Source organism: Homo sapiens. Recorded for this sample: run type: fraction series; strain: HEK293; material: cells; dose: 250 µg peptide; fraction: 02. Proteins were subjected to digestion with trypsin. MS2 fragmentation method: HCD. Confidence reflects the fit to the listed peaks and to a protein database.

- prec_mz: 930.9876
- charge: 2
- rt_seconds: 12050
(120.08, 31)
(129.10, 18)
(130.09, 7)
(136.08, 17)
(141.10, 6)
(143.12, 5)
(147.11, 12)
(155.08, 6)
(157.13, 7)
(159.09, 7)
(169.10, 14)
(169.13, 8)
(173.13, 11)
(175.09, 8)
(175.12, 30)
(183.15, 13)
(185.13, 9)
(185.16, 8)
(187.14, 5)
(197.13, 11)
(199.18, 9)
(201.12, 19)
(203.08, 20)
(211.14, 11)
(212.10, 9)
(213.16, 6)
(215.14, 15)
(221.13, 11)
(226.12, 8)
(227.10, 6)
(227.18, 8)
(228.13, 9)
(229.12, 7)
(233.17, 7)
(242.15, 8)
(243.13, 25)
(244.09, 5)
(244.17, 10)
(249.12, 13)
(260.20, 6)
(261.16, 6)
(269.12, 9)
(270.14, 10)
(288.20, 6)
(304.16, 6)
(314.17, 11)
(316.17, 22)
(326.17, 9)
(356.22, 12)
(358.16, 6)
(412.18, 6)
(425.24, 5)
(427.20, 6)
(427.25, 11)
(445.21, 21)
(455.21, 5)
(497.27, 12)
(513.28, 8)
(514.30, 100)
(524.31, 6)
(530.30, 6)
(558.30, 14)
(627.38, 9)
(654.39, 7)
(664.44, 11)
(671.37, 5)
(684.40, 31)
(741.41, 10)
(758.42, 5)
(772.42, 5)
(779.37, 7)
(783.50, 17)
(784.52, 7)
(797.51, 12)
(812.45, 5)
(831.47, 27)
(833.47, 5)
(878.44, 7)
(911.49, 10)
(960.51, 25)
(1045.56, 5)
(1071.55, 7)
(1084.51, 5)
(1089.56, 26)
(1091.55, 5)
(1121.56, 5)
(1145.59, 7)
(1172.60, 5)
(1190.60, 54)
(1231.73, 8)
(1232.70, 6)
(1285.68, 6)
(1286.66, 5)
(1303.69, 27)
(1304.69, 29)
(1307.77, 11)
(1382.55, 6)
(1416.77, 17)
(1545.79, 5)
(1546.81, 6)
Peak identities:
  175.12 y1 +R
  304.16 y2 +E
  514.30 y4 +PI
  627.38 y5 +I
  684.40 y6 +G
  831.47 y7 +F
  960.51 y8 +E
  1089.56 y9 +Q(+0.98)
  1190.60 y10 +T
  1303.69 y11 +L
  1416.77 y12 +L
  203.08 b2 +MA
  316.17 b3 +L
  445.21 b4 +E
  558.30 b5 +L
  671.37 b6 +L
  772.42 b7 +T
  497.27 y4-NH3
  1071.55 y9-H2O
  1172.60 y10-H2O
  1285.68 y11-H2O
  1286.66 y11-NH3
  427.20 b4-H2O
  175.09 a2
  530.30 a5
  157.13 int AL-CO
  183.15 int IP-CO
  185.13 int AL
  187.14 int LT-CO
  197.13 int LT-H2O
  199.18 int LL-CO
  211.14 int IP
  215.14 int LT
  227.18 int LL
  243.13 int LE
  314.17 int ALE
  356.22 int LEL
  427.25 int ALEL
  120.08 imm. F
  1304.69 y11 isotope
Proposed peptide: MALELLTQ(+0.98)EFGIPIER [near certain, 99%]
Mods: deamidation on Q8 | Molecular formula: C84H137N19O26S | Calculated mass: 1859.9703 Da | Error: -5.2 ppm | Share of listed intensity explained: 59% | Cleavages seen: 13 of 15